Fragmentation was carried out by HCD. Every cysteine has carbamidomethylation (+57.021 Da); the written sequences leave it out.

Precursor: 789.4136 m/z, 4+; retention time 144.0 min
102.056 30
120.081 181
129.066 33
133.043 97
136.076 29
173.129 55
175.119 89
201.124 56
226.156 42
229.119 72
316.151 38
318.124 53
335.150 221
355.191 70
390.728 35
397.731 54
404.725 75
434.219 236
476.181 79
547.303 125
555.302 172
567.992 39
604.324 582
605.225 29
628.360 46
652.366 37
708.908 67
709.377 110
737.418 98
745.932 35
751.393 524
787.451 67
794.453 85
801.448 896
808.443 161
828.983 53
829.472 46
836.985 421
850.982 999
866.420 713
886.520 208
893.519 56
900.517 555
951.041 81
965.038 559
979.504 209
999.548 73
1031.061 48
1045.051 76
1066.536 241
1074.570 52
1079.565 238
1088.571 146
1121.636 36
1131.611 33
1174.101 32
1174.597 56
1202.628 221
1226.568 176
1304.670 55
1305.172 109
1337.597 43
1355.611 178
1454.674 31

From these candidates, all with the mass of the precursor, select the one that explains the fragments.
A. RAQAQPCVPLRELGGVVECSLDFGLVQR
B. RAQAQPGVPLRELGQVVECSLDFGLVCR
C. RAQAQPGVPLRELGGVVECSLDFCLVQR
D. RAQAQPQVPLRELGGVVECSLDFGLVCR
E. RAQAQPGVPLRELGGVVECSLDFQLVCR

B.

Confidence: near certain
Annotation: 175.119 -> y1 +R | 335.150 -> y2 +C | 434.219 -> y3 +V | 547.303 -> y4 +L | 604.324 -> y5 +G | 751.393 -> y6 +F | 866.420 -> y7 +D | 979.504 -> y8 +L | 1066.536 -> y9 +S | 1226.568 -> y10 +C | 1355.611 -> y11 +E | 1454.674 -> y12 +V | 1174.101 -> y20(2+) | 555.302 -> b5 | 709.377 -> b7 +PG | 355.191 -> b7(2+) | 808.443 -> b8 +V | 404.725 -> b8(2+) | 652.366 -> b12(2+) | 708.908 -> b13(2+) +L | 737.418 -> b14(2+) +G | 801.448 -> b15(2+) +Q | 850.982 -> b16(2+) +V | 900.517 -> b17(2+) +V | 965.038 -> b18(2+) +E | 1045.051 -> b19(2+) +C | 1088.571 -> b20(2+) +S | 1202.628 -> b22(2+) +LD | 1304.670 -> b24(2+) +FG | 318.124 -> y2-NH3 | 1337.597 -> y11-H2O | 1079.565 -> b20-H2O(2+) | 173.129 -> SL-CO internal | 201.124 -> SL internal | 229.119 -> VE internal | 316.151 -> SLD internal | 476.181 -> VECS internal | 102.056 -> E immonium | 120.081 -> F immonium | 133.043 -> C(cam) immonium | 1174.597 -> y20(2+) isotope | 1305.172 -> b24(2+) isotope